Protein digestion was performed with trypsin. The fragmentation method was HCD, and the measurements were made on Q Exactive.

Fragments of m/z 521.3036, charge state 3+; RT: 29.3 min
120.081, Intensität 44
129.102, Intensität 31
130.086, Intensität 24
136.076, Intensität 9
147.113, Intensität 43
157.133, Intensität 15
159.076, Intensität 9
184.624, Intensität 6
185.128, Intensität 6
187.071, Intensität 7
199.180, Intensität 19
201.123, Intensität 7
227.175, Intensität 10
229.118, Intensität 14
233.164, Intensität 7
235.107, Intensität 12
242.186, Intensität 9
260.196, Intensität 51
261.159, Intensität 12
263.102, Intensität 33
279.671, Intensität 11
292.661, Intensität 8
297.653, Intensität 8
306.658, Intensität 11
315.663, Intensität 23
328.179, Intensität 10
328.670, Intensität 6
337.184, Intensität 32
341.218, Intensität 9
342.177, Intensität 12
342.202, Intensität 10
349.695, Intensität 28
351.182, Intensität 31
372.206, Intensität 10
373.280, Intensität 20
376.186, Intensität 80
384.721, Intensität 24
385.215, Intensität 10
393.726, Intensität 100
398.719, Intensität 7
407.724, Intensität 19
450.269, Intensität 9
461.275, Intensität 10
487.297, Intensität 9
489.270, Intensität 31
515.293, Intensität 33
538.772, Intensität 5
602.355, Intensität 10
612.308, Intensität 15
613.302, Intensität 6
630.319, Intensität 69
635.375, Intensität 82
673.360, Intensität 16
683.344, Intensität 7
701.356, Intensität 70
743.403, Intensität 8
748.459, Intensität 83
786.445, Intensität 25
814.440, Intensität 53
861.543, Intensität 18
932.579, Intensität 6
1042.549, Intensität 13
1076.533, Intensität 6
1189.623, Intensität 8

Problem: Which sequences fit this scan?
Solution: RKTEDALIDFLLK
Confidence: confident

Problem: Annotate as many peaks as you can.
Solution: 748.459 is y6, 635.375 is y5, 376.186 is int. IDF, 701.356 is b6, 630.319 is b5, 814.440 is b7, 260.196 is y2, 120.081 is imm(F), 147.113 is y1, 263.102 is int. DF, 515.293 is b4, 129.102 is y1-H2O, 351.182 is b6++, 489.270 is int. LIDF, 786.445 is a7, 130.086 is y1-NH3, 315.663 is b5++, 373.280 is y3, 199.180 is int. LI-CO, 407.724 is b7++, 861.543 is y7, 673.360 is a6, 612.308 is b5-H2O, 157.133 is int. AL-CO, 229.118 is int. ID, 1042.549 is b9, 235.107 is int. DF-CO, 261.159 is int. FL, 342.177 is b6-H2O++, 306.658 is b5-H2O++, 342.202 is int. LID, 227.175 is int. LI, 159.076 is int. DA-CO, 487.297 is a4, 242.186 is y2-H2O, 1189.623 is b10, 233.164 is int. FL-CO, 187.071 is int. DA, 683.344 is b6-H2O, 398.719 is b7-H2O++, 201.123 is int. ID-CO, 932.579 is y8, 185.128 is int. AL, 184.624 is b3-H2O++

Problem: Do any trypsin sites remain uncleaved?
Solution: No cut occurred after R1 and K2, so the count is 2.

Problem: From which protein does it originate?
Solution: DUF1911 domain-containing protein (Cthe_2826, A3DJ96, Acetivibrio thermocellus), residues 130 to 142.

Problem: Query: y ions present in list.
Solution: y1, y2, y3, y5, y6, y7 and y8.